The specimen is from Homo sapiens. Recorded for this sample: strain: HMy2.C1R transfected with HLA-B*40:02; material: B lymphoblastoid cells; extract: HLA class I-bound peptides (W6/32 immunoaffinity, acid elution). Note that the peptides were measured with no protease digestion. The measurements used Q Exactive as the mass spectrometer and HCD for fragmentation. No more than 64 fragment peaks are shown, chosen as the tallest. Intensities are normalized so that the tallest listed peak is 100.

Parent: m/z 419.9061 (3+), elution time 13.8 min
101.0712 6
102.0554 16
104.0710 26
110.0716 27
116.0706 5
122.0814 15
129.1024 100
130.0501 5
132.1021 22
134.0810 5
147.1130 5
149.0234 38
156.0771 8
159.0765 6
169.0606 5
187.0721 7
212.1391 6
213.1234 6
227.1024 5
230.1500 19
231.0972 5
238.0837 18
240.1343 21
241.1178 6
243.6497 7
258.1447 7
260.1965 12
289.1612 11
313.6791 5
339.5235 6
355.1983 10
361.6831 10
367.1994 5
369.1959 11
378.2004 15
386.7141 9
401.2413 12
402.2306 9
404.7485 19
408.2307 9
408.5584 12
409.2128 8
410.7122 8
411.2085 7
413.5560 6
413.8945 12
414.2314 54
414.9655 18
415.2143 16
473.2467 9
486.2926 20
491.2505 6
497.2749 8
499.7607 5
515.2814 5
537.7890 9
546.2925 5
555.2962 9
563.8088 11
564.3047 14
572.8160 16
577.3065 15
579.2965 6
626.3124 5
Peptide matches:
1. KEKEKEPEKL 0.99
Mods: none
Molecular formula: C55H96N14O19
Calculated mass: 1256.6976 Da
Precursor error: -0.9 ppm
Cleavages seen: 5 of 9
Source protein: Splicing factor 3B subunit 2 (SF3B2, Q13435)
Location: 401-410
Fragment matches: 132.1021 y1; 260.1965 y2; 486.2926 y4; 243.6497 y4^2+; 258.1447 b2; 515.2814 b4; 386.7141 b6^2+; 499.7607 b8^2+; 563.8088 b9^2+; 240.1343 b2-H2O; 241.1178 b2-NH3; 497.2749 b4-H2O; 313.6791 b5-NH3^2+; 378.2004 b6-NH3^2+; 491.2505 b8-NH3^2+; 555.2962 b9-NH3^2+; 230.1500 a2; 414.2314 p-NH3^3+; 355.1983 int(KEP); 102.0554 imm(E)